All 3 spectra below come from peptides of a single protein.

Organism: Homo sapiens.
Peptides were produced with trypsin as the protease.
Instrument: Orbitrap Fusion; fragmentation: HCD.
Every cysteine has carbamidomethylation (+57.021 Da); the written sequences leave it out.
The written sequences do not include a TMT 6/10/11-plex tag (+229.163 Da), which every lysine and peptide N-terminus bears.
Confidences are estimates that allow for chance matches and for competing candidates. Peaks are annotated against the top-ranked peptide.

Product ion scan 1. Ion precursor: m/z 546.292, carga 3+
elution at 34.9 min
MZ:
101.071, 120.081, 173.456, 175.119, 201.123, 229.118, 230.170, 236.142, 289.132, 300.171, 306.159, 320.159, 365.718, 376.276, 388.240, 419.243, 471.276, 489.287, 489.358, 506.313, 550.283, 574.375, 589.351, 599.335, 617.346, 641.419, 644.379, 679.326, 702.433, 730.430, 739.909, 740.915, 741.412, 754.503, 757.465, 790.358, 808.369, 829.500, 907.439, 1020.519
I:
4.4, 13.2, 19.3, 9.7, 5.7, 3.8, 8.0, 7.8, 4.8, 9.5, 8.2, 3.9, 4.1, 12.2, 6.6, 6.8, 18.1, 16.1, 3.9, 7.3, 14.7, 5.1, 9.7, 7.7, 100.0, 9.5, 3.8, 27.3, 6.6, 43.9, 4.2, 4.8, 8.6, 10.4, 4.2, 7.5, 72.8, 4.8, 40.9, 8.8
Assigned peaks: y1+ 175.119; y2+ 306.159; y3+ 419.243; y4+ 550.283; y5+ 679.326; y6+ 808.369; y7+ 907.439; y8+ 1020.519; b2+ 388.240; b3+ 489.287; b4+ 617.346; b5+ 730.430; b6+ 829.500; y2-NH3+ 289.132; y6-H2O+ 790.358; b3-H2O+ 471.276; b4-H2O+ 599.335; a4+ 589.351; a5+ 702.433; int. VE-CO 201.123; int. VE 229.118; immonium Q 101.071; intact tag 230.170
Proposed peptides:
- SATQIVEEMLMR | 99%

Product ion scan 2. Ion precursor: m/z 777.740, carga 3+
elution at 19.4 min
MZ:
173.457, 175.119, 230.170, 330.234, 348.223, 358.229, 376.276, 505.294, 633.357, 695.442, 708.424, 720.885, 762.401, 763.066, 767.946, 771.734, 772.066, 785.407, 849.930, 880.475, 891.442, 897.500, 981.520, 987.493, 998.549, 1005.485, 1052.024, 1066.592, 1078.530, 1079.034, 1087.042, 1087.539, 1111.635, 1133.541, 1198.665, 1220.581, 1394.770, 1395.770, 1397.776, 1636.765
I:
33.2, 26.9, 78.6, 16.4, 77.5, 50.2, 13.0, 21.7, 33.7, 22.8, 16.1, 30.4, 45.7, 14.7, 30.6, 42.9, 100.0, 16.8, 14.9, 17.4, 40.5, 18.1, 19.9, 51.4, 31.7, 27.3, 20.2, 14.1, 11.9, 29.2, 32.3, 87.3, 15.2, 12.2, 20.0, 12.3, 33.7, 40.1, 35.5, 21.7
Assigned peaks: y1+ 175.119; y3+ 695.442; y3++ 348.223; y5+ 897.500; y6+ 998.549; y7+ 1111.635; y8+ 1198.665; y10++ 720.885; y11++ 785.407; y12++ 849.930; y14++ 987.493; b1+ 358.229; b2+ 505.294; b3+ 633.357; b4+ 762.401; b5+ 891.442; b6+ 1005.485; b7+ 1133.541; b8+ 1220.581; b12+ 1636.765; y5-NH3+ 880.475; y6-NH3+ 981.520; a1+ 330.234; prec-H2O+++ 771.734; prec-NH3+++ 772.066; intact tag 230.170
Proposed peptides:
- QFQEENQSLTSDYKR | 99%

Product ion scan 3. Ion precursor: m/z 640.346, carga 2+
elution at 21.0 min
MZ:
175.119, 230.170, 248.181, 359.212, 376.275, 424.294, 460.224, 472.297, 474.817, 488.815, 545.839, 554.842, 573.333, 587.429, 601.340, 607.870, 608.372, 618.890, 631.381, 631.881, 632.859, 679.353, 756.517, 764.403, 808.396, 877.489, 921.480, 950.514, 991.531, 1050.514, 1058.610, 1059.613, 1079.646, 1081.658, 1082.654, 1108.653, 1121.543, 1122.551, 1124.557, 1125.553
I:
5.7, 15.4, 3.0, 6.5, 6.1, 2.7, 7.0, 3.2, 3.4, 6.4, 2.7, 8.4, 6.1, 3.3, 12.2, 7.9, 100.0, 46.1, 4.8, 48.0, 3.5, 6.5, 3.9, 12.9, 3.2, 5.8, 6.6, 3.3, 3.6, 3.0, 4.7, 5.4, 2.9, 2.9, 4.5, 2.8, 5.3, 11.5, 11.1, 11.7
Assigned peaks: y1+ 175.119; y5+ 679.353; y6+ 808.396; y7+ 921.480; b1+ 359.212; b2+ 472.297; b3+ 601.340; b4+ 764.403; b5+ 877.489; b6+ 991.531; intact tag 230.170
Proposed peptides:
- ELEYLNNR | 99%

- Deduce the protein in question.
  Dynein regulatory complex protein 1 (DRC1, Q96MC2).

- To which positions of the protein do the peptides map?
  ELEYLNNR (255-262), QFQEENQSLTSDYKR (361-375), SATQIVEEMLMR (453-464).

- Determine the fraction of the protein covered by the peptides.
  35 of the 740 residues, or 5%.